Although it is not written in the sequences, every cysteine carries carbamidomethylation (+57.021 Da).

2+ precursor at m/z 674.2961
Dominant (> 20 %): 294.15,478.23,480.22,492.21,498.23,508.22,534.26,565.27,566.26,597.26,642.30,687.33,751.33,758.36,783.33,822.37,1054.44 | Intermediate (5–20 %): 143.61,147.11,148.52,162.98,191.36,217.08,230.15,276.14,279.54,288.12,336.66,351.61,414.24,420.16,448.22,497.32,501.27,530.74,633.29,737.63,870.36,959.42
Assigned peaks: 147.11 y1, 294.15 y2, 478.23 y4, 565.27 y5, 751.33 y7, 822.37 y8, 959.42 y9, 480.22 y9²⁺, 530.74 y10²⁺, 566.26 y11²⁺, 217.08 b2, 288.12 b3, 597.26 b6, 783.33 b8, 870.36 b9, 492.21 b10²⁺, 1054.44 b11, 230.15 y2-CH4SO, 276.14 y2-H2O, 414.24 y4-CH4SO, 501.27 y5-CH4SO, 687.33 y7-CH4SO, 448.22 y9-CH4SO²⁺, 534.26 y11-CH4SO²⁺, 508.22 b5-H2O, 642.30 prec-CH4SO²⁺
Top hit: TDATHAADSP[Oxidation]AM[Oxidation]K
Confidence in the match: 90%
Mods: oxidation on P10 and oxidation on M12
Precursor mass error: +0.3 ppm
Matched intensity: 78%
Bond coverage: 10 of 12
Protein: Uncharacterized protein (RvY_00942-1, A0A1D1UEJ7)
Location: 91-103

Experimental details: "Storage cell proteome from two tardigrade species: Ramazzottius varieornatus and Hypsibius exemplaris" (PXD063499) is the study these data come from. Species in the dataset: Ramazzottius varieornatus and Hypsibius exemplaris. Enzyme used for proteolysis: trypsin. These are HCD spectra acquired on Orbitrap Exploris 480.